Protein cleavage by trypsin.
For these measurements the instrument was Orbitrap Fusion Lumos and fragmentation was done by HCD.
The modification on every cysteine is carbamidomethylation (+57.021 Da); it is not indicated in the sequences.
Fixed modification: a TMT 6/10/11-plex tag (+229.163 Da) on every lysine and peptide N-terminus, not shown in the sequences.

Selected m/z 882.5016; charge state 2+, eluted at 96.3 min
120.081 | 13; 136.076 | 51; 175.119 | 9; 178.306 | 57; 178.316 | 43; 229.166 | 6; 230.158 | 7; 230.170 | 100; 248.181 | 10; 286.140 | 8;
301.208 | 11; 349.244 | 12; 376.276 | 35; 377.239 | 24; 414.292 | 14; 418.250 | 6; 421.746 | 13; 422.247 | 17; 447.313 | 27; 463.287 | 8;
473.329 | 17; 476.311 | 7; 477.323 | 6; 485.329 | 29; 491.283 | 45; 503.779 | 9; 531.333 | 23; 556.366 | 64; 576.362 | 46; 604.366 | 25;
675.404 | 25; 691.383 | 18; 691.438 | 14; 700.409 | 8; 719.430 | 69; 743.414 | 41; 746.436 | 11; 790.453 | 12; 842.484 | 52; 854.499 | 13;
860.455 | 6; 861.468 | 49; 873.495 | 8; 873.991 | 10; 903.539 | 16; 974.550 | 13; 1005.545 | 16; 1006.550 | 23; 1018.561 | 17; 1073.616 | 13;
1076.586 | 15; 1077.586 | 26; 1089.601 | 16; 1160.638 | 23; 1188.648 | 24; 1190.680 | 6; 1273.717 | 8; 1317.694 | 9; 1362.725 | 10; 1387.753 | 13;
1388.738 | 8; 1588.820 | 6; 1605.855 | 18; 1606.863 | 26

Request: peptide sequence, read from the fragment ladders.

Charge 2+ and m/z 882.5016 put the neutral mass of the precursor at 1762.989 Da.

y series (read from the C-terminus; start 19.018, water plus a proton):
y1 376.276: +357.258 = K(+229.16)
y2 447.313: +71.037 = A
y3 576.362: +129.049 = E
y4 691.383: +115.021 = D
y5 790.453: +99.070 = V
y6 903.539: +113.086 = L/I
y7 1018.561: +115.022 = D
y8 1089.601: +71.040 = A
y9 1160.638: +71.037 = A
y10 1273.717: +113.079 = L/I
y11 1387.753: +114.036 = N
The last y ion falls 376.24 short of MH+, which corresponds to F with the terminal +229.16

b-ion series, N-terminus onward, starting at 1.007 (a proton):
b1 377.239: +376.232 = F with the terminal +229.16
b2 491.283: +114.044 = N
b3 604.366: +113.083 = L/I
b4 675.404: +71.038 = A
b5 746.436: +71.032 = A
b6 861.468: +115.032 = D
b7 974.550: +113.082 = L/I
b8 1073.616: +99.066 = V
b9 1188.648: +115.032 = D
b10 1317.694: +129.046 = E
b11 1388.738: +71.044 = A
Subtract the last b ion from the whole peptide (MH+, less water): 357.25 = K(+229.16)

The match is FNIAADLVDEAK (calculated mass 1762.987 Da). The ladders do not distinguish L from I.

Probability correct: 99%
Ion assignments: {"y1": 376.28, "y2": 447.31, "y3": 576.36, "y4": 691.38, "y5": 790.45, "y6": 903.54, "y7": 1018.56, "y8": 1089.60, "y9": 1160.64, "y10": 1273.72, "y11": 1387.75, "b1": 377.24, "b2": 491.28, "b3": 604.37, "b4": 675.40, "b5": 746.44, "b6": 861.47, "b7": 974.55, "b8": 1073.62, "b9": 1188.65, "b10": 1317.69, "b11": 1388.74, "a1": 349.24, "a2": 463.29, "p-18^2+": 873.50, "p-17^2+": 873.99, "imm F": 120.08, "intact tag": 230.17}